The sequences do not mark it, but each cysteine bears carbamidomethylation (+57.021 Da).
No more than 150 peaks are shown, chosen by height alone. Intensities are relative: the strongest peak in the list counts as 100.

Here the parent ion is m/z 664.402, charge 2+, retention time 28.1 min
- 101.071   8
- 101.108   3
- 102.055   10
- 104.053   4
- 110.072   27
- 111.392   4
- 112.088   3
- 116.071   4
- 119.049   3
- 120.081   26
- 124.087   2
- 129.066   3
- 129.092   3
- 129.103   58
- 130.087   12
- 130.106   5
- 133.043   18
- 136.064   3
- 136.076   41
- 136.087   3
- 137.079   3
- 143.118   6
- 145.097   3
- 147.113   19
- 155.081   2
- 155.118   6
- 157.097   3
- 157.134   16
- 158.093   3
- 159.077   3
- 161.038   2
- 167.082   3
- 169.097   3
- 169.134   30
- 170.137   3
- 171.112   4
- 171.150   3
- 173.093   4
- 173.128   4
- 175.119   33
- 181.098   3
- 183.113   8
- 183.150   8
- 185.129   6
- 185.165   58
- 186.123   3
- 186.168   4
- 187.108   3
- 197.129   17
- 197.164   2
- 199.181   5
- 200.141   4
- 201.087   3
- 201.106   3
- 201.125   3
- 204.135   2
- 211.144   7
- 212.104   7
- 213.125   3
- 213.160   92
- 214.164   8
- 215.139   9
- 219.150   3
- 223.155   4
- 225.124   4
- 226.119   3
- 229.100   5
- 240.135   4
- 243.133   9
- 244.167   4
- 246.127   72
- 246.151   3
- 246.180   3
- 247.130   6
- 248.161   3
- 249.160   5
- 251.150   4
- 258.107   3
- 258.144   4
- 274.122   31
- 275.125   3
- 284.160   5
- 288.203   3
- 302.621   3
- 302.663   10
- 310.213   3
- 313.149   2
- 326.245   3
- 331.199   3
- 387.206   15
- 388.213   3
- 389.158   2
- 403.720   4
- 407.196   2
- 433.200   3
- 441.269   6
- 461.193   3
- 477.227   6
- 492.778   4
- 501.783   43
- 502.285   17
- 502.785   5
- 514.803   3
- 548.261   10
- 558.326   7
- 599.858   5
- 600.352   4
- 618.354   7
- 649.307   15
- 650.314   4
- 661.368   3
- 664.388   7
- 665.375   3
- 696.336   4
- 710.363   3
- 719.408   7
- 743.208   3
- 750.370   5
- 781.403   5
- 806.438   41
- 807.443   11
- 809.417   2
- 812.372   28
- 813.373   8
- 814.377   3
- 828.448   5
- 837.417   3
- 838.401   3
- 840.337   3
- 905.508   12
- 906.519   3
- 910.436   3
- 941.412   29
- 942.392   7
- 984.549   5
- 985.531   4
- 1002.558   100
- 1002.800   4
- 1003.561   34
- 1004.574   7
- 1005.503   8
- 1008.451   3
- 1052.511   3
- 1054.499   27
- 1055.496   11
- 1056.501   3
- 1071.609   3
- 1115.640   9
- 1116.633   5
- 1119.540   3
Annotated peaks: 101.108 imm K, 112.088 imm R-NH3, 158.093 y1-NH3, 175.119 y1, 185.165 a2, 186.168 a2 M+1, 213.160 b2, 214.164 b2 M+1, 284.160 int. PVS, 310.213 int. VIP, 326.245 b3, 403.720 y7 2+, 492.778 y9-H2O 2+, 501.783 y9 2+, 502.285 y9 2+ M+1, 502.785 y9 2+ M+2, 558.326 y10 2+, 600.352 y5-H2O, 618.354 y5, 719.408 y6, 806.438 y7, 807.443 y7 M+1, 905.508 y8, 906.519 y8 M+1, 984.549 y9-H2O, 985.531 y9-NH3, 1002.558 y9, 1003.561 y9 M+1, 1115.640 y10
Peptide matches:
1. IVIPVSTSLKDR - 99%
Mods: none
Molecular formula: C59H106N16O18
Calculated mass: 1326.7871 Da
Intensity explained: 37%
Backbone bonds with an ion: 7 of 11
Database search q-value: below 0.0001
Organism: Echinococcus multilocularis
Order taken from the database: I1-V2, S8-D11
Apparently also in the isolation window: CLLEYTAACAR, 2+, precursor 664.31. Ions: 274.122 b2, 387.206 b3, 477.227 y4, 548.261 y5, 649.307 y6, 812.372 y7, 941.412 y8, 1054.499 y9

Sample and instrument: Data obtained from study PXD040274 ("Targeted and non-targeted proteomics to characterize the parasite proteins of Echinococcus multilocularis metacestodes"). The sample originates from Echinococcus multilocularis. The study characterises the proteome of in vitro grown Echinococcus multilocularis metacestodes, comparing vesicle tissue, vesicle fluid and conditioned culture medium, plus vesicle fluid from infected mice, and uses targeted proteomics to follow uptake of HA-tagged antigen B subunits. Sample details: material: metacestode vesicle tissue; method: nanoLC C18, Q Exactive, data-dependent label-free. Proteolysis: trypsin. Fragmentation type: HCD.